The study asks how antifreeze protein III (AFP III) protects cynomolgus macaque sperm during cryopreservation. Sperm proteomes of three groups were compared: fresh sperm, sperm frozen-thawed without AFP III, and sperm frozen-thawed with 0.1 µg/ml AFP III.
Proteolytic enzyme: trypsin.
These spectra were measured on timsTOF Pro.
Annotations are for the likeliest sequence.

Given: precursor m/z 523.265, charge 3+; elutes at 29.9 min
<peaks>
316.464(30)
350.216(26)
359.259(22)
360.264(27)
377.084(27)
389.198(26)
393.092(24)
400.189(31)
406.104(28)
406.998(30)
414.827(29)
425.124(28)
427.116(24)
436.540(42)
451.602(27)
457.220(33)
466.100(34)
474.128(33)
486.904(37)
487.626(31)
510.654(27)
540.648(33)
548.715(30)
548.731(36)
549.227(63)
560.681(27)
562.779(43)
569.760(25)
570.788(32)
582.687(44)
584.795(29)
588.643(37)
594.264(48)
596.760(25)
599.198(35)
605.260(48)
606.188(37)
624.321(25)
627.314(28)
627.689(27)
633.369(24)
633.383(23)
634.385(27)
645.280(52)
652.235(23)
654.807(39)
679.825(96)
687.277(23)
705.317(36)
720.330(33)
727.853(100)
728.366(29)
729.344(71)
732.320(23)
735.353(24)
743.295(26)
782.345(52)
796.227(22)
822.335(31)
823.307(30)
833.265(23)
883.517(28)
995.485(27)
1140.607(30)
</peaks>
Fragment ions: y3 at 359.259, b10^2+ at 605.260, y5 at 633.383, y12^2+ at 727.853, y7 at 883.517, y9 at 1140.607
Suggested sequence: LPGC(cam)PC(cam)LHHHIVK (toss-up)